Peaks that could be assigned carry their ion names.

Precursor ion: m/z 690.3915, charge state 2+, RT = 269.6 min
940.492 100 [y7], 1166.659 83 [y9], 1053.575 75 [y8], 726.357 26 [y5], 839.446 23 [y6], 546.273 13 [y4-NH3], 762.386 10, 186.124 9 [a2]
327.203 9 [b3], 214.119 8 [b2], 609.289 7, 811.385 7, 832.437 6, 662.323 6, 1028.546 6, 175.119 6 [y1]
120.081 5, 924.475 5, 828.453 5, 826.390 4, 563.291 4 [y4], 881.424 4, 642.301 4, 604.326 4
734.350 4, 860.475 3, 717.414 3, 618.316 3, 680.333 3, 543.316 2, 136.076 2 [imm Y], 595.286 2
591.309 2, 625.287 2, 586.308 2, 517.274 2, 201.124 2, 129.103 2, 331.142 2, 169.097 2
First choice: NVLITLYW[Dioxidation]LGR (85%)
Modifications: dioxidation on W8
Chemical formula: C65H102N16O17
Monoisotopic mass: 1378.7609 Da
Precursor mass error: +5.5 ppm
Share of listed intensity explained: 77%
Bonds covered: 7 of 10
Observed mass: 1378.768 Da

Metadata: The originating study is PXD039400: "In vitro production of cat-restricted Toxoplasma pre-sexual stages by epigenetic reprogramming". Species in the dataset: Homo sapiens and Toxoplasma gondii RH. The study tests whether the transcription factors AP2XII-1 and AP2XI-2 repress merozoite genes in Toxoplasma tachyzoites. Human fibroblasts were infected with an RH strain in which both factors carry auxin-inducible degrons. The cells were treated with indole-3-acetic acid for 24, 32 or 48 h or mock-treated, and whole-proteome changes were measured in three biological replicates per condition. Experimental condition: strain: RH AP2XII-1 mAID / AP2XI-2 mAID; material: infected human foreskin fibroblast cells; genotype: AP2XII-1 and AP2XI-2 conditional double knockdown (auxin-inducible degron); treatment: indole-3-acetic acid (AP2 depletion); time: 48 h; medium: DMEM with 10% fetal bovine serum. For digestion, trypsin was used. Source instrument: Q Exactive HF.